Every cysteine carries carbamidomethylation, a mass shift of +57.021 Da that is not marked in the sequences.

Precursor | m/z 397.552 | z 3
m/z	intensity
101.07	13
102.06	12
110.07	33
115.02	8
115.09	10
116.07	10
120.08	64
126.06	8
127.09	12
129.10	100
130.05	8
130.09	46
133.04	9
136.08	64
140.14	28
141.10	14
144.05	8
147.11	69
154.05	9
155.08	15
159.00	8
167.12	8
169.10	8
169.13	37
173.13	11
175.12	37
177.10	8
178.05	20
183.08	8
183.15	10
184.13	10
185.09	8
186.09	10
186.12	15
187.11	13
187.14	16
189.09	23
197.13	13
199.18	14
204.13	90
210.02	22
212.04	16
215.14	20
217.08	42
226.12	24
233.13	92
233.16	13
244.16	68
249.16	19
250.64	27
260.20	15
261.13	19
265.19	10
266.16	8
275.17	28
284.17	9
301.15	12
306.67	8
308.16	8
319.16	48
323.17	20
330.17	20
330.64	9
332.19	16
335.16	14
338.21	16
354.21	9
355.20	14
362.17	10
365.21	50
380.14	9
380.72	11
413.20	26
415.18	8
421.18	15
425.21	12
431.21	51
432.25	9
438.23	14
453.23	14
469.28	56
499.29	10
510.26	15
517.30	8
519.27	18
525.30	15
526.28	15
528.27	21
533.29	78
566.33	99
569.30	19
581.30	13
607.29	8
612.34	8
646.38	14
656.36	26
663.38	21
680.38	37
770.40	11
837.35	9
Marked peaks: y1 +K = 147.11, y2 +P = 244.16, y4 +PQ = 469.28, y5 +P = 566.33, y6 +P = 663.38, y6^2+ = 332.19, y7^2+ +P = 380.72, b2 +SE = 217.08, b3 +I = 330.17, b4 +T = 431.21, b5 +P = 528.27, y1-18 = 129.10, y1-17 = 130.09, y3-18 = 354.21, y3-17 = 355.20, b4-18 = 413.20, b5-18 = 510.26, a2 = 189.09, int(PPQ) = 323.17, imm. Q = 101.07, imm. E = 102.06
Rank 1: SEITPPPPQPK 0.99
Mods: none; Theoretical neutral mass: 1189.6343 Da; Matched intensity: 33%; Cleavages seen: 8 of 10; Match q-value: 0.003; Source protein: Lipoamide acyltransferase component of branched-chain alpha-keto acid dehydrogenase complex, mitochondrial (Dbt, P53395); Residues: 223-233; Species: Mus musculus; Precursor neutral mass: 1189.634 Da

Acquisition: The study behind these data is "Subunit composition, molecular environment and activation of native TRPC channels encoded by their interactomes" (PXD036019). Species in the dataset: Mus musculus and Rattus norvegicus. The sample: material: brain plasma membrane-enriched fraction; genotype: TRPC1 knockout; treatment: affinity purification with anti-TRPC1 antibodies (1A+1B); extract: solubilised in ComplexioLyte CL-91. Proteolysis was carried out with trypsin.